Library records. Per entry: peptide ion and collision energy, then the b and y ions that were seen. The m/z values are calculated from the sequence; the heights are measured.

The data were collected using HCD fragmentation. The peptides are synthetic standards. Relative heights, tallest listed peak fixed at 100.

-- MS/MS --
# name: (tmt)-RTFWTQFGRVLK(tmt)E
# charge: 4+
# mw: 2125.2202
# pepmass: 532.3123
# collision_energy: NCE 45
# m/z (Th), norm. int., annotation
1049.573, 17, b6
921.514, 17, b5
820.467, 28, b4
746.927, 22, y10^2+
717.471, 34, y4
653.888, 85, y9^2+
627.335, 33, b8^2+
618.402, 75, y3
603.364, 53, y8^2+
598.824, 23, b7^2+
539.335, 55, y7^2+
525.290, 69, b6^2+
505.318, 100, y2
470.593, 26, b9^3+
461.261, 43, b5^2+
410.737, 21, b4^2+
244.163, 11, b2^2+
193.639, 24, b1^2+

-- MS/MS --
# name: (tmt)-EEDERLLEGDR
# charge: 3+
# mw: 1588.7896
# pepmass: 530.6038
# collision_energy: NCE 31
# m/z (Th), norm. int., annotation
732.325, 2, b4
708.346, 27, b10^2+
702.378, 3, y6
622.322, 3, b8^2+
616.299, 1, y10^2+
603.282, 51, b3
589.294, 3, y5
557.801, 1, b7^2+
551.778, 2, y9^2+
494.265, 100, y8^2+
488.255, 2, b2
476.210, 3, y4
444.717, 4, b5^2+
429.743, 6, y7^2+
359.213, 2, b1
347.167, 4, y3
175.119, 26, y1

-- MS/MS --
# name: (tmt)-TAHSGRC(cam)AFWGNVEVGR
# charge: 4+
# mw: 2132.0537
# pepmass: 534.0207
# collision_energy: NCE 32
# m/z (Th), norm. int., annotation
916.464, 4, y8
837.412, 3, b13^2+
797.881, 9, y14^2+
787.878, 58, b12^2+
754.365, 2, y13^2+
730.856, 45, b11^2+
730.384, 27, y7
702.346, 19, b10^2+
673.363, 14, y6
609.306, 100, b9^2+
559.320, 26, y5
558.610, 4, b13^3+
539.314, 4, b3
535.772, 32, b8^2+
525.588, 18, b12^3+
500.253, 3, b7^2+
487.573, 28, b11^3+
468.566, 14, b10^3+
460.251, 81, y4
420.238, 3, b6^2+
406.540, 11, b9^3+
402.255, 14, b2
357.517, 10, b8^3+
337.185, 2, y6^2+
331.209, 59, y3
313.677, 2, b4^2+
280.164, 4, y5^2+
270.161, 10, b3^2+
232.140, 16, y2
175.119, 10, y1

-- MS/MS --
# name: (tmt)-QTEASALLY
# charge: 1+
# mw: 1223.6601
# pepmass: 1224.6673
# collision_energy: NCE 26
# m/z (Th), norm. int., annotation
1043.593, 94, b8
930.509, 100, b7
817.425, 55, b6
746.388, 26, b5
659.356, 21, b4
588.319, 18, b3
459.276, 5, b2
358.229, 8, b1

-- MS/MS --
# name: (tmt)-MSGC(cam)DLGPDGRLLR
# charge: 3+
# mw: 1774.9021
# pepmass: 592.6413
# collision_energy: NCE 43
# m/z (Th), norm. int., annotation
950.427, 7, b7
893.406, 6, b6
780.322, 98, b5
708.357, 15, y13^2+
688.318, 5, b11^2+
665.295, 14, b4
614.410, 12, y5
505.264, 27, b3
498.801, 56, y9^2+
448.243, 19, b2
442.259, 17, y8^2+
413.748, 4, y7^2+
401.287, 22, y3
361.211, 26, b1
307.708, 100, y5^2+
288.203, 11, y2
175.119, 91, y1

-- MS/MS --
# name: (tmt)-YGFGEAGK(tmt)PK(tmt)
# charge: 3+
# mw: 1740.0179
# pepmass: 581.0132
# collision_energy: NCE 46
# m/z (Th), norm. int., annotation
1144.709, 2, y7
958.645, 2, y5
911.446, 10, b7
887.608, 3, y4
854.425, 11, b6
783.387, 24, b5
674.903, 5, y9^2+
654.345, 12, b4
646.392, 3, y8^2+
634.856, 3, b8^2+
597.323, 12, b3
572.858, 3, y7^2+
544.347, 1, y6^2+
479.826, 6, y5^2+
473.328, 100, y2
450.255, 21, b2
444.308, 5, y4^2+
415.797, 2, y3^2+
393.234, 25, b1
376.276, 26, y1

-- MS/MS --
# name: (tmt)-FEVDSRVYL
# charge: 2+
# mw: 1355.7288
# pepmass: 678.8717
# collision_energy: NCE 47
# m/z (Th), norm. int., annotation
851.462, 3, y7
807.409, 17, b5
752.394, 4, y6
720.377, 72, b4
637.367, 77, y5
605.350, 28, b3
550.335, 3, y4
506.281, 100, b2
482.258, 6, b6^2+
377.239, 48, b1
295.165, 22, y2
132.102, 5, y1